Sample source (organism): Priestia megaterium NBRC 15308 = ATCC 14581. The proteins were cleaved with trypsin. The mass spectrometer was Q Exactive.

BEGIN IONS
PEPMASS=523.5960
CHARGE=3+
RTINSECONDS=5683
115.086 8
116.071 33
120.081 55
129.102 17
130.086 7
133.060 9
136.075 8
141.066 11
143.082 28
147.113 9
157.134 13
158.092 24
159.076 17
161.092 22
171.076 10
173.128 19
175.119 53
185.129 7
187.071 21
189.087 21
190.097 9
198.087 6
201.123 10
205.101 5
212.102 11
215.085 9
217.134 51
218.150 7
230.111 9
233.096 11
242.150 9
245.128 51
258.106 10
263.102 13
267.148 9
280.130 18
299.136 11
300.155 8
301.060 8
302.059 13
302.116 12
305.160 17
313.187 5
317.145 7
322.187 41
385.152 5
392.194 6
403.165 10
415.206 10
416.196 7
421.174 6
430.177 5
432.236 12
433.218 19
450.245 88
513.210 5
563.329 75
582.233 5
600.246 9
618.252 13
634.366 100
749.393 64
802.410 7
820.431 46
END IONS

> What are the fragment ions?
175.119 (y1+), 322.187 (y2+), 450.245 (y3+), 563.329 (y4+), 634.366 (y5+), 749.393 (y6+), 820.431 (y7+), 189.087 (b2+), 421.174 (b4+), 158.092 (y1-NH3+), 305.160 (y2-NH3+), 432.236 (y3-H2O+), 433.218 (y3-NH3+), 171.076 (b2-H2O+), 302.116 (b3-H2O+), 403.165 (b4-H2O+), 618.252 (b6-H2O+), 161.092 (a2+), 157.134 (int. LA-CO), 159.076 (int. AD-CO), 173.128 (int. SL-CO), 185.129 (int. LA), 187.071 (int. AD), 201.123 (int. SL), 205.101 (int. TM-CO), 212.102 (int. TQ-H2O), 215.085 (int. TM-H2O), 230.111 (int. TQ), 233.096 (int. TM), 242.150 (int. LQ), 258.106 (int. ADA), 299.136 (int. TQS-H2O), 300.155 (int. LAD), 313.187 (int. ALQ), 317.145 (int. TQS), 120.081 (immonium F)

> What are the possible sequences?
- STMTQSLADALQFR (secure)

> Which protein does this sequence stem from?
Deoxyadenosine/deoxycytidine kinase (dck, A0A0B6AK88), residues 27 to 40.